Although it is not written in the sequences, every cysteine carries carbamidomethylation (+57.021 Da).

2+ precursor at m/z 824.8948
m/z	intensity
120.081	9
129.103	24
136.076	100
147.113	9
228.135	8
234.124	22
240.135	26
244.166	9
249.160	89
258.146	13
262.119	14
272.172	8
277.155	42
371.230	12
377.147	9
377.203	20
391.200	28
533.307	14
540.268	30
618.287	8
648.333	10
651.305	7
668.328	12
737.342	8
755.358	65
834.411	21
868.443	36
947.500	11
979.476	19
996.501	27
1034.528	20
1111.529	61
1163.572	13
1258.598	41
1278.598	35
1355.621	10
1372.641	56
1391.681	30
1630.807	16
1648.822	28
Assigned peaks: 147.113: y(1) +K, 377.203: y(3) +TE, 540.268: y(4) +Y, 668.328: y(5) +Q, 755.358: y(6) +S, 868.443: y(7) +L, 996.501: y(8) +Q, 1111.529: y(9) +D, 1258.598: y(10) +F, 1372.641: y(11) +N, 277.155: b(2) +YL, 391.200: b(3) +N, 129.103: y(1)-H2O, 258.146: y(2)-H2O, 651.305: y(5)-NH3, 737.342: y(6)-H2O, 979.476: y(8)-NH3, 1355.621: b(11)-H2O, 249.160: a(2), 228.135: LN internal, 234.124: NF-CO internal, 262.119: NF internal, 377.147: NFD internal, 120.081: immonium F, 136.076: immonium Y
Likeliest peptide: YLNFDQLSQYTEK
Match confidence: 99%
Not ruled out: nothing close
PTMs: none; Elemental formula: C75H109N17O25; Calculated monoisotopic mass: 1647.7781 Da; Error: -1.8 ppm; Matched intensity: 75%; Bonds covered: 10 of 12; Order taken from the database: Y1-L2, T11-E12

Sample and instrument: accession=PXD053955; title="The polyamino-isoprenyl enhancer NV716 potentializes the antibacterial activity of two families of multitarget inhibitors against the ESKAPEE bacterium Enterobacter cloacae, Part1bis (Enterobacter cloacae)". The sample was sourced from Enterobacter cloacae. Recorded for this sample: strain: ATCC 23355; material: cell lysate; extract: streptavidin enrichment of click-labelled proteins. The peptides come from proteins digested with trypsin. Spectra were acquired on Q Exactive Plus. Fragments with a clear isotope pattern were recalculated as singly charged ions.